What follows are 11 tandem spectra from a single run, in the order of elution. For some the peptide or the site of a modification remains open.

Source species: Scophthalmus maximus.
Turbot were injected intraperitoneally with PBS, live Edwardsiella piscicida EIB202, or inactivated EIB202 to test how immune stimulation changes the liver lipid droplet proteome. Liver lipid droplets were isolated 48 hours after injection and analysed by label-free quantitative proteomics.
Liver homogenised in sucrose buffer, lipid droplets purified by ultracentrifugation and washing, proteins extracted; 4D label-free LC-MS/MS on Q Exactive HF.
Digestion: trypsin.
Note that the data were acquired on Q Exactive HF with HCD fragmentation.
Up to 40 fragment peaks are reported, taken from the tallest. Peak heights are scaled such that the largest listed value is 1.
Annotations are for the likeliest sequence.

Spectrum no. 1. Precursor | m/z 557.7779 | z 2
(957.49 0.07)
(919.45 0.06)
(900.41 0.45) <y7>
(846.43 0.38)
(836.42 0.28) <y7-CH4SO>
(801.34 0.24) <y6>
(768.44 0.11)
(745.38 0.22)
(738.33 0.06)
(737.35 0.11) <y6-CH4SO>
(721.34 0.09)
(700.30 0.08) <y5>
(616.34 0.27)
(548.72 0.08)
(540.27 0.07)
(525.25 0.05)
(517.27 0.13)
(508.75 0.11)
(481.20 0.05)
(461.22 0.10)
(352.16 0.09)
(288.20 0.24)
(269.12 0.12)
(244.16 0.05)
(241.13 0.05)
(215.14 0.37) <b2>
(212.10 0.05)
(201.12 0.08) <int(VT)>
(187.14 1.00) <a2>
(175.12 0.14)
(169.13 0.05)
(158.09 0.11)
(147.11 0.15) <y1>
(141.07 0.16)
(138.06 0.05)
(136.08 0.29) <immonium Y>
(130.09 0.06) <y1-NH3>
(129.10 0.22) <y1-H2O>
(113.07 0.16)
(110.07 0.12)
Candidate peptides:
* TIVTNEYM(ox)K	99%
Matched intensity: 51%

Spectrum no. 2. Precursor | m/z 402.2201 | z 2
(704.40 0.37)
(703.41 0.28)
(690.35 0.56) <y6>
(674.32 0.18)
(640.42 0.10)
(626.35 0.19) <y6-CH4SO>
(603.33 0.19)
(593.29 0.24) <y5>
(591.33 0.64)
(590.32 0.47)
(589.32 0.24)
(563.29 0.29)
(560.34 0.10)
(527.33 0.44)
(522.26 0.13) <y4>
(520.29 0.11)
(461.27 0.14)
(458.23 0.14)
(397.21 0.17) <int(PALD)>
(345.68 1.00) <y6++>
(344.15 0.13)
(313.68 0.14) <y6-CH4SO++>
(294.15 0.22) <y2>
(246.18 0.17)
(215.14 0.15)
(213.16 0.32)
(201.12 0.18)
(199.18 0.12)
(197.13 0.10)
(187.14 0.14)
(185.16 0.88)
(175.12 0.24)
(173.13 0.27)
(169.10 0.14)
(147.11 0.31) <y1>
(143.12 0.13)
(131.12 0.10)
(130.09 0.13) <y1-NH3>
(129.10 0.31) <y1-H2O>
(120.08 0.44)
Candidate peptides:
* IPALDM(ox)K	99%
Matched intensity: 32%

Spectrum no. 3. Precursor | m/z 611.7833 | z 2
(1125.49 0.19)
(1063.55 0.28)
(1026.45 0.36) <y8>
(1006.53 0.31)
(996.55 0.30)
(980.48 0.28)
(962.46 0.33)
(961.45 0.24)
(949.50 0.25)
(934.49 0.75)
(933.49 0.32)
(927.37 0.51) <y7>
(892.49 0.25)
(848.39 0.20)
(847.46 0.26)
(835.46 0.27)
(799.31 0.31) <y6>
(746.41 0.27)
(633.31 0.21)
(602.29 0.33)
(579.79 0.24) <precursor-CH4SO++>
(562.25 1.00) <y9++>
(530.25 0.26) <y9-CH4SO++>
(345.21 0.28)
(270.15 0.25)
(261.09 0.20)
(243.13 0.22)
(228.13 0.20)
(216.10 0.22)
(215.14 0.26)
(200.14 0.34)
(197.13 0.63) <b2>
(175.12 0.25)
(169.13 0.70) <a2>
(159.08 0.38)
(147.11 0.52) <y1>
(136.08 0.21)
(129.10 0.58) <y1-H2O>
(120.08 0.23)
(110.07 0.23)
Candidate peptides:
* VPVQMM(ox)NMEK	40%
* VPVQM(ox)MNMEK	35%
* VPVQMMNM(ox)EK	25%
Same sequence; the site is what is uncertain.

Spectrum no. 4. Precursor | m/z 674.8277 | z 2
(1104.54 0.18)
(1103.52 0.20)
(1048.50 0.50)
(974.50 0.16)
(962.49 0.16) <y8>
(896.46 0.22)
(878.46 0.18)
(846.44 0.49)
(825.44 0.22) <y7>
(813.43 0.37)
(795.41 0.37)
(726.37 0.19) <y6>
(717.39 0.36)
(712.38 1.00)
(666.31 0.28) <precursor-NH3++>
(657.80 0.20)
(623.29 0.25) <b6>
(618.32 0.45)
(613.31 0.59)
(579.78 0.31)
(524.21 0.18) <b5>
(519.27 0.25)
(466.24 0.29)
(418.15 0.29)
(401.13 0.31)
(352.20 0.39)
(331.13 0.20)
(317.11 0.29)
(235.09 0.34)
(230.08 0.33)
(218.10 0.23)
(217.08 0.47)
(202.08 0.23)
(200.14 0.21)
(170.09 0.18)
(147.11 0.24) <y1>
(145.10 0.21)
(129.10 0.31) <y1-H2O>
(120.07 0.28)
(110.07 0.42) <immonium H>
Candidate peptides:
* GDDVHVYDLSTK	90%
Matched intensity: 18%

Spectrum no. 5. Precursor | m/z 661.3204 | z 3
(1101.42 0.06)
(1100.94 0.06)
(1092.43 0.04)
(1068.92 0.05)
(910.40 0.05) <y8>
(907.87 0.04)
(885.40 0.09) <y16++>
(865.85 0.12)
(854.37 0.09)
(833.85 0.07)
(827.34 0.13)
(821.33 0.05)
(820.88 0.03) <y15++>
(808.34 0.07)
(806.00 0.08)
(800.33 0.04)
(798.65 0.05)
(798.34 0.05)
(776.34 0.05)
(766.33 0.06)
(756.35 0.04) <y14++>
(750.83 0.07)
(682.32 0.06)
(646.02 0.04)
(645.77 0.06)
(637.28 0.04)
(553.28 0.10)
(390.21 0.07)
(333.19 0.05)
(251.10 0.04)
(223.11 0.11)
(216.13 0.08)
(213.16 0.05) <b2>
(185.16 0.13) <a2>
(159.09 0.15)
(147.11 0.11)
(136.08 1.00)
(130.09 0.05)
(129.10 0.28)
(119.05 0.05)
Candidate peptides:
* LVEENLSTSVHDDSPSPR	60%
* something else	40%

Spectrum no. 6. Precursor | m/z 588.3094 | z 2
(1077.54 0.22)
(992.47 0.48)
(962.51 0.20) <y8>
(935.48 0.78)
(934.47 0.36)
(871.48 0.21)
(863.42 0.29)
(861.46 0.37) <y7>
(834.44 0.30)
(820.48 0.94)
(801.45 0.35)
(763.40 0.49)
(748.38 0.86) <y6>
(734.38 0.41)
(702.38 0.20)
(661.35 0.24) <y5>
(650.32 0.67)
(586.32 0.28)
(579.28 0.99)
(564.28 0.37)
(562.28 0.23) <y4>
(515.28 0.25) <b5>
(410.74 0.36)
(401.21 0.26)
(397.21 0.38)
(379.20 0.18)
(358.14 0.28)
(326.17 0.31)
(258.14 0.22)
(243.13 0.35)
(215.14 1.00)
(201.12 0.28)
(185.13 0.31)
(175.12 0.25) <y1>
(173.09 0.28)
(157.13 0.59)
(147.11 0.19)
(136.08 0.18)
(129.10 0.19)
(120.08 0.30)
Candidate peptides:
* VNTLSVQMQR	90%
Matched intensity: 16%; Taxon: Scophthalmus maximus

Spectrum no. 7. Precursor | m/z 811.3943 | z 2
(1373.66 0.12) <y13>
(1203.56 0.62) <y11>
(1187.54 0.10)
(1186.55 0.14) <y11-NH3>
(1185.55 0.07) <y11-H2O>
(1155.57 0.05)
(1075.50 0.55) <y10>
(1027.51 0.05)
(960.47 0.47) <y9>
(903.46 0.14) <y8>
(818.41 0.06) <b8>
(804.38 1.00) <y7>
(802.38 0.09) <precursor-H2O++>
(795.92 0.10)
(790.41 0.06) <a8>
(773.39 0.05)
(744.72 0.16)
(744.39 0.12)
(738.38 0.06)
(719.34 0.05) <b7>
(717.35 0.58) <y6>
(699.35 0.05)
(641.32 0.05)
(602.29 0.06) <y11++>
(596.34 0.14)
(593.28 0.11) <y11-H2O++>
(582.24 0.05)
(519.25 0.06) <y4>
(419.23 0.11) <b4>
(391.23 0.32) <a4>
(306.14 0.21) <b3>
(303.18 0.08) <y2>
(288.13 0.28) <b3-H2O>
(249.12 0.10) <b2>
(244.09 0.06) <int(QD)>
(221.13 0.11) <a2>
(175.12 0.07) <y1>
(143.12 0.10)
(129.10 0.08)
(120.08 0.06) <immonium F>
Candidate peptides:
* FTGIQDGVSPTSEQR	99%
Matched intensity: 83%

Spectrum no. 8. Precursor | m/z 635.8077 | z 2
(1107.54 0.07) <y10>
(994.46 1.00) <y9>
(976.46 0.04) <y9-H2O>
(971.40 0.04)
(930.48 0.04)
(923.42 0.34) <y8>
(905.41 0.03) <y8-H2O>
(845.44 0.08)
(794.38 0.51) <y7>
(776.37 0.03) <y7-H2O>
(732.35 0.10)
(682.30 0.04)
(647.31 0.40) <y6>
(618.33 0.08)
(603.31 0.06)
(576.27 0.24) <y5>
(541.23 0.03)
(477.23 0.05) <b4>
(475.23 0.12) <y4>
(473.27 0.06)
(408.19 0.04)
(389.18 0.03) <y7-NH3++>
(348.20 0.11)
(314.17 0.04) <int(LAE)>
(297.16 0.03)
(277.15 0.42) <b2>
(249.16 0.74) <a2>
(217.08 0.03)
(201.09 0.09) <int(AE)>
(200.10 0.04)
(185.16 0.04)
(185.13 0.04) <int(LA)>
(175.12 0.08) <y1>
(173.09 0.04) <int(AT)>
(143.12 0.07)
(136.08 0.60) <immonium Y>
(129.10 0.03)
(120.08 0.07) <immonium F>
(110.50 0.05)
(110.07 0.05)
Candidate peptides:
* YLAEFATGNER	99%
Matched intensity: 83%

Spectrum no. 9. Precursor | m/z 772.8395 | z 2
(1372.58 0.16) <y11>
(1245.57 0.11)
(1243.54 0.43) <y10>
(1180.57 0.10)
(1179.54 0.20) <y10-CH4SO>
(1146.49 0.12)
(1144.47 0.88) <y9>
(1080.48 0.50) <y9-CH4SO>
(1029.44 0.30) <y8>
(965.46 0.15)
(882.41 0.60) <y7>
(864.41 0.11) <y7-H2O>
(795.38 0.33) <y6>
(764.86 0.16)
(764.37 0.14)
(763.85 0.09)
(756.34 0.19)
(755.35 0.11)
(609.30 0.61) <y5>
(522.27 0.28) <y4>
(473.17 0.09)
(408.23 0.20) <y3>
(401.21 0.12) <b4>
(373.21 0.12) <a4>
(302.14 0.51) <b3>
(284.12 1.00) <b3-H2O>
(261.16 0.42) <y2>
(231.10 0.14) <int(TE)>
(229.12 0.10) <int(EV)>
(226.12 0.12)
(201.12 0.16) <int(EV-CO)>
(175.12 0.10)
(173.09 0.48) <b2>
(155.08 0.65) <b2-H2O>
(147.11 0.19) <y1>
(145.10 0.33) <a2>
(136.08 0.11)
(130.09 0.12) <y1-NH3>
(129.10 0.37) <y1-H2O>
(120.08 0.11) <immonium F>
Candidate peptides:
* ATEVDM(ox)SWSNFNK	99%
Matched intensity: 85%

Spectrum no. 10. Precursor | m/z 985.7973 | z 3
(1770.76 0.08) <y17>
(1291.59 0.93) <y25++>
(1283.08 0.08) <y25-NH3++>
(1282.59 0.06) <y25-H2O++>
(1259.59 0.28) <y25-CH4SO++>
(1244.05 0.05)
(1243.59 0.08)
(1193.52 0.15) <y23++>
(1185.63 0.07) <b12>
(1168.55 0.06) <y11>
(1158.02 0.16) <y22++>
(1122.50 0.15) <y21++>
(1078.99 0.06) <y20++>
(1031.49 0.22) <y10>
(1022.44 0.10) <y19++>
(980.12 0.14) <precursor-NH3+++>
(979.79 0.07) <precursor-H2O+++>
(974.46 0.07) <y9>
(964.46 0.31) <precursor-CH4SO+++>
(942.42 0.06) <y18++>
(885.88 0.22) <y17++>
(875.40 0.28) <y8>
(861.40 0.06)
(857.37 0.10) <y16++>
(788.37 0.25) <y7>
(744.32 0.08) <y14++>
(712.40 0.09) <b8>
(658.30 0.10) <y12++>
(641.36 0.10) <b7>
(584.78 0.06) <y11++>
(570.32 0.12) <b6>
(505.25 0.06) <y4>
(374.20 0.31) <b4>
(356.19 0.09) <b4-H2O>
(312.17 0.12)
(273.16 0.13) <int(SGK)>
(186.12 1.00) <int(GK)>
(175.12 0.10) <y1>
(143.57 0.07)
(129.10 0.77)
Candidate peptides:
* TSGKPVAASLC(cam)IGPEGDM(ox)HGVSPGEC(cam)AVR	99%
Matched intensity: 84%

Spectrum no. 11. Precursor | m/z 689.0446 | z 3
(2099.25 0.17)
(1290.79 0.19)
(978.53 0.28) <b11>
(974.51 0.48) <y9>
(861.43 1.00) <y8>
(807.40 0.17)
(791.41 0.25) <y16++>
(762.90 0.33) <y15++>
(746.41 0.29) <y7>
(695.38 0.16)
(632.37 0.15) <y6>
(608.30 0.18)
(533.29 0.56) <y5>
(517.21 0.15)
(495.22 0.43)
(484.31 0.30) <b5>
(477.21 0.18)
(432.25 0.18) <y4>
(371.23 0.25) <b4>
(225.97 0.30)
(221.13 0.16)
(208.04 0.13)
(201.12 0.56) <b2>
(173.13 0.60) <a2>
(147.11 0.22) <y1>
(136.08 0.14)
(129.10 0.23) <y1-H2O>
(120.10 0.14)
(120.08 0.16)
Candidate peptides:
* TVLGIGPGPADLIDNVTGDLK	99%
Matched intensity: 68%